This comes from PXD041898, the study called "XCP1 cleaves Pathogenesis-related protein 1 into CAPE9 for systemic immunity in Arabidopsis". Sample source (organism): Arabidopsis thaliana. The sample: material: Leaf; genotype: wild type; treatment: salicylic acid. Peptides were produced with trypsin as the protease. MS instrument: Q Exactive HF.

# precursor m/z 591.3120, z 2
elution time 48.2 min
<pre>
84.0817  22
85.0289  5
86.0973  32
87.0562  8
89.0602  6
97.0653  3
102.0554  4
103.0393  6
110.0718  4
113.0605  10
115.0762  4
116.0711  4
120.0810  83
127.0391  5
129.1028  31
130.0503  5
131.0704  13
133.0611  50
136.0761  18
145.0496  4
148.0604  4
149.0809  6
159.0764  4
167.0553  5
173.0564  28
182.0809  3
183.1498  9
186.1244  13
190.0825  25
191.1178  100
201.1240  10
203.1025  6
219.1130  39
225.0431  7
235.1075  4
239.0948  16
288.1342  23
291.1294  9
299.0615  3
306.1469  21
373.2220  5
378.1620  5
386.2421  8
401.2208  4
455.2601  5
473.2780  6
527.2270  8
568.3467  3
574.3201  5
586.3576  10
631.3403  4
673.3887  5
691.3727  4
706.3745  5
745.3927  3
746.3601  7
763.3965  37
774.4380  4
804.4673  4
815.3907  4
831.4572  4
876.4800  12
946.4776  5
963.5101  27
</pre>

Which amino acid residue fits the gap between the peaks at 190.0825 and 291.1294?
With a residue mass of 101.0477, threonine (T) matches the gap of 101.0469.

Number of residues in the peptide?
12 residues long.

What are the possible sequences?
AFSLGKSLSTGN
Confidence in the match: 99%
Alternative assignments: -

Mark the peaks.
84.0817 = K-NH3 immonium | 86.0973 = L/I immonium | 87.0562 = N immonium | 120.0810 = F immonium | 133.0611 = y1 | 159.0764 = internal TG | 173.0564 = y2-NH3 | 186.1244 = internal GK | 190.0825 = y2 | 191.1178 = a2 | 201.1240 = internal SL | 219.1130 = b2 | 235.1075 = internal FS | 288.1342 = b3-H2O | 291.1294 = y3 | 306.1469 = b3 | 378.1620 = y4 | 386.2421 = internal SLGK | 401.2208 = b4-H2O | 691.3727 = b7 | 706.3745 = y7 | 763.3965 = y8 | 804.4673 = b8 | 876.4800 = y9 | 946.4776 = y10-NH3 | 963.5101 = y10

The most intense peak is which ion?
Assignment for m/z 191.1178: a2, i.e. the first 2 residues (AF), charge 1+, minus CO.